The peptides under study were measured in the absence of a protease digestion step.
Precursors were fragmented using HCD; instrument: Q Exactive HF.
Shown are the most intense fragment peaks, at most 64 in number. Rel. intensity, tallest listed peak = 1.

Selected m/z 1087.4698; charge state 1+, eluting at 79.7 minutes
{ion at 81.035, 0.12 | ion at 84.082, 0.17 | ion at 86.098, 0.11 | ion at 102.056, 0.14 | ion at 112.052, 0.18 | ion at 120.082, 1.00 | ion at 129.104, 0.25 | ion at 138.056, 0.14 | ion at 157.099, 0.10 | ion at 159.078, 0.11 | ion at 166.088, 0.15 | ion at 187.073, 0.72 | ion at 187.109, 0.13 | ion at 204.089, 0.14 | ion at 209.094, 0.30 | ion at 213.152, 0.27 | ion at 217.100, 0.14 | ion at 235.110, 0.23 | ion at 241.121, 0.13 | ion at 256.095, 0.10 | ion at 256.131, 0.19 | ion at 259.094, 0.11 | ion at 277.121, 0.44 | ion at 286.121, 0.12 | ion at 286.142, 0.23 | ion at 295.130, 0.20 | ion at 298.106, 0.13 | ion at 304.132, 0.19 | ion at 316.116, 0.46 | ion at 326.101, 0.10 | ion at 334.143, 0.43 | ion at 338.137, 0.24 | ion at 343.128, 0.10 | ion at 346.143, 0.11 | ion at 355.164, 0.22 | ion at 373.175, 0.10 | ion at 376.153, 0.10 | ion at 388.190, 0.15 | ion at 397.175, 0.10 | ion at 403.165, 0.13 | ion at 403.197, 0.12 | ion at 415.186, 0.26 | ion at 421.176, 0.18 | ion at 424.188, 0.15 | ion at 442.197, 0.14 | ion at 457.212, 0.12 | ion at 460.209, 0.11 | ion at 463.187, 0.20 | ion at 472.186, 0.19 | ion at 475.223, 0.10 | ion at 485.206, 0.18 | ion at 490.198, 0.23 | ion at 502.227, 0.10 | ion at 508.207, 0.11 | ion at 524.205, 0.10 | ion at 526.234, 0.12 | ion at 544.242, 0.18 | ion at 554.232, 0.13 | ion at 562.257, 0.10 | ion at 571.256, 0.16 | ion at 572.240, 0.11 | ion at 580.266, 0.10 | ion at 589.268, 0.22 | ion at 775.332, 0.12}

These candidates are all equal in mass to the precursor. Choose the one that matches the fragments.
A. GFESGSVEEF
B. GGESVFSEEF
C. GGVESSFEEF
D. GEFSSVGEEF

Option D: GEFSSVGEEF. Matched b and y ions by option: 5 for A, 3 for B, 4 for C and 7 for D.

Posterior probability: 0.99
Assignments: 120.082 imm F | 187.073 b2 | 316.116 internal-GEE | 277.121 y2-H2O | 334.143 b3 | 415.186 internal-VGEE | 286.142 internal-VGE | 490.198 b5-H2O | 589.268 b6-H2O | 463.187 y4-H2O | 295.130 y2 | 421.176 b4 | 166.088 y1 | 102.056 imm E | 298.106 internal-GEE-H2O | 775.332 b8-H2O | 159.078 a2 | 508.207 b5 | 373.175 internal-SVGE | 562.257 y5-H2O | 580.266 y5